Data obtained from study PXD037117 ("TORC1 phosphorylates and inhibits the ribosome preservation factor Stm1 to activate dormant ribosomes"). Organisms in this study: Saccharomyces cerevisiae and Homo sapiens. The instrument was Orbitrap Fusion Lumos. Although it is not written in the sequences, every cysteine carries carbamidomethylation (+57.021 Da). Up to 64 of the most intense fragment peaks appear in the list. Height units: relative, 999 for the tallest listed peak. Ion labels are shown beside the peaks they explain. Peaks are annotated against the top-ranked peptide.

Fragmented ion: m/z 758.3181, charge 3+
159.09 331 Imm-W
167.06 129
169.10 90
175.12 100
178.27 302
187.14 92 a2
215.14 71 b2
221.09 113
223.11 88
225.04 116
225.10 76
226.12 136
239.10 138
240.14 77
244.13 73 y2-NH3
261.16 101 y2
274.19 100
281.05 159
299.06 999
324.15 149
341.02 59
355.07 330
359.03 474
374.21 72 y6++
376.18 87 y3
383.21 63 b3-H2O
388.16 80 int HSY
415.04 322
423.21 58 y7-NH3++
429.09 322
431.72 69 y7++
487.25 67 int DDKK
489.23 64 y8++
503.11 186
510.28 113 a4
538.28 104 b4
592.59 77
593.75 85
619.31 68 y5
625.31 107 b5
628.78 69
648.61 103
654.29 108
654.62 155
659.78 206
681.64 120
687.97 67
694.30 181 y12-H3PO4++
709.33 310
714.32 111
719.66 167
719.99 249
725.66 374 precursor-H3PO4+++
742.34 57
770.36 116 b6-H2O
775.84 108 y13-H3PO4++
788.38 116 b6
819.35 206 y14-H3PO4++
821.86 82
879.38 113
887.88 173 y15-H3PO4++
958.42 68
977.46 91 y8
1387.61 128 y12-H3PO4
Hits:
#1 LTWHSYPS[Phospho]EDDDKKDDKN (confidence 99%)
Molecular formula: C94H138N25O39P
Monoisotopic mass: 2271.9321 Da
Explained intensity: 32%
Residues whose order the peaks leave open: L1-T2, W3-H4, P7-D10, K14-D15, K17-N18